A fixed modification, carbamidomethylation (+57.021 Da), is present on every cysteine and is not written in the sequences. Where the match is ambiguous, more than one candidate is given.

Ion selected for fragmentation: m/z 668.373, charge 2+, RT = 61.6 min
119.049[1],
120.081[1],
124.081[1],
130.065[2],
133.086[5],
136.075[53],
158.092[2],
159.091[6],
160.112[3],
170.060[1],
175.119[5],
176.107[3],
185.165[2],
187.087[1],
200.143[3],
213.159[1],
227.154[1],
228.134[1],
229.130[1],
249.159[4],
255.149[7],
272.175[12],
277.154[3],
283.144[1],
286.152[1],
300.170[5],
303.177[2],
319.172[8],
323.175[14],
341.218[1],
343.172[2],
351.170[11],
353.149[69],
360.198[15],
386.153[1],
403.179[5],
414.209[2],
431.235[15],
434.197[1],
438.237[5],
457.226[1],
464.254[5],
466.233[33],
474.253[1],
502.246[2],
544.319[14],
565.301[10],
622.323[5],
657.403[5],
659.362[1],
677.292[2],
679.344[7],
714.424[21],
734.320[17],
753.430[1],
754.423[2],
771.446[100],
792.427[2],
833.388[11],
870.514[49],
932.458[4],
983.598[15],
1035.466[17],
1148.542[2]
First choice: (+42.01)-FYLVGGLLAGGAR (prob. 0.99)
Modifications: acetylation on the N-terminus; Molecular formula: C63H98N16O16; Calculated monoisotopic mass: 1334.7347 Da; Cleavages seen: 10 of 12; Organism: Homo sapiens; Precursor neutral mass: 1334.731 Da
Marked peaks:
- y1, 175.119
- y3, 303.177
- y4, 360.198
- y5, 431.235
- y6, 544.319
- y7, 657.403
- y8, 714.424
- y9, 771.446
- y10, 870.514
- y11, 983.598
- b2, 353.149
- b3, 466.233
- b4, 565.301
- b5, 622.323
- b6, 679.344
- b7, 792.427
- y1-NH3, 158.092
- y2-NH3, 229.130
- y3-NH3, 286.152
- y4-NH3, 343.172
- y5-NH3, 414.209
- y9-NH3, 754.423
- a3, 438.237
- prec-H2O++, 659.362
- internal-LV-CO, 185.165
- internal-LV, 213.159
- internal-GGL, 228.134
- internal-YL-CO, 249.159
- internal-YL, 277.154
- internal-GGLL, 341.218
- imm(F), 120.081
- imm(Y), 136.075

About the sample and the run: The sample was sourced from Homo sapiens. Proteolysis was carried out with trypsin. Peptides were fragmented with HCD.